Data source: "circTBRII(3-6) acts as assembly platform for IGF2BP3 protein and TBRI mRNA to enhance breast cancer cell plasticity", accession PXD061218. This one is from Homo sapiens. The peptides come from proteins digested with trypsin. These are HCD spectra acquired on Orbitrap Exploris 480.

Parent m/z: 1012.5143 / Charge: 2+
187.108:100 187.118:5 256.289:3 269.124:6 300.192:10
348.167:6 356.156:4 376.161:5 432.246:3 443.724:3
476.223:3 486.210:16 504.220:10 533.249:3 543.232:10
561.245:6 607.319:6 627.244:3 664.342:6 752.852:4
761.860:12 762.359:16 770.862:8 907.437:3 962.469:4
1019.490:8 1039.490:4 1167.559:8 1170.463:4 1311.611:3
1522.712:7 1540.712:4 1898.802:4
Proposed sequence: GGGGFGAGPGPGGLQSGQTIALPA
Confidence: highly likely
Modified residues: none
Formula: C88H138N26O29
Calculated monoisotopic mass: 2023.0123 Da
Precursor error: +0.9 ppm
Bonds covered: 9 of 23
Source protein: Transcriptional regulator protein Pur-beta (PURB, Q96QR8)
Position in protein: 153-176
Organism: Homo sapiens
Measured neutral mass: 2023.014 Da
Order taken from the database: G1-F5, G6-A7, P9-L14, S16-G17, Q18-T19, I20-A21, P23-A24
Annotated peaks:
ion	m/z
y2	187.108
int GPGG	269.124
y3	300.192
a5	348.167
b5	376.161
a7	476.223
b7-18	486.210
b7	504.220
a8	533.249
b8-18	543.232
b8	561.245
b14	1039.490
b15	1167.559
b17	1311.611
b19-18	1522.712
b19	1540.712